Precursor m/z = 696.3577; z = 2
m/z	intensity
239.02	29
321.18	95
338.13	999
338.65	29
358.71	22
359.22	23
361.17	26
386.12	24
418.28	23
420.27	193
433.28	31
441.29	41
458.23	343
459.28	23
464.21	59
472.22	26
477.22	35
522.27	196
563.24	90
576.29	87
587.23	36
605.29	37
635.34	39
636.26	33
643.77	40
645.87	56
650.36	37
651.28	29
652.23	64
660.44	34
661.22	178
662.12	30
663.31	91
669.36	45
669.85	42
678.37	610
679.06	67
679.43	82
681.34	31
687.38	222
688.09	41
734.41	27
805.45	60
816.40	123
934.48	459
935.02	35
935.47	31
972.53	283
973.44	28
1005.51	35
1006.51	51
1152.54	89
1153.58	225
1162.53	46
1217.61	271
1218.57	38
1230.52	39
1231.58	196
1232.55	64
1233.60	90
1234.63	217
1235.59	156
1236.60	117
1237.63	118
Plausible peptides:
1. (+304.21)-DGVSAAEPADR [0.99]
Precursor mass error: -0.3 ppm; Bonds covered: 9 of 10; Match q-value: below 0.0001; Taxon: Streptomyces formicae; Neutral mass: 1390.701 Da
What each peak is: 361.17 = y3 | 420.27 = b1 | 441.29 = y4-17 | 458.23 = y4 | 477.22 = b2 | 576.29 = b3 | 587.23 = y5 | 635.34 = a4 | 663.31 = b4 | 687.38 = parent-18^2 | 734.41 = b5 | 805.45 = b6 | 816.40 = y8 | 934.48 = b7 | 972.53 = y10 | 973.44 = y10 iso1 | 1217.61 = b10 | 1218.57 = b10 iso1

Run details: The specimen is from Streptomyces formicae. The study examines how the formicamycin biosynthetic gene cluster in Streptomyces formicae is regulated by its pathway-specific regulators, including the redox-sensitive MarR-family repressor ForJ. Whole-cell proteomics compared wild type with a forJ deletion mutant grown on solid medium, using TMT16plex multiplexing with high-pH reversed-phase fractionation. Conditions of this sample: material: whole-cell biomass; medium: SFM agar; time: 5 days growth. Digestion enzyme: trypsin. Instrument: Orbitrap Eclipse; fragmentation: CID. Fragment m/z values are accurate only to about 0.5.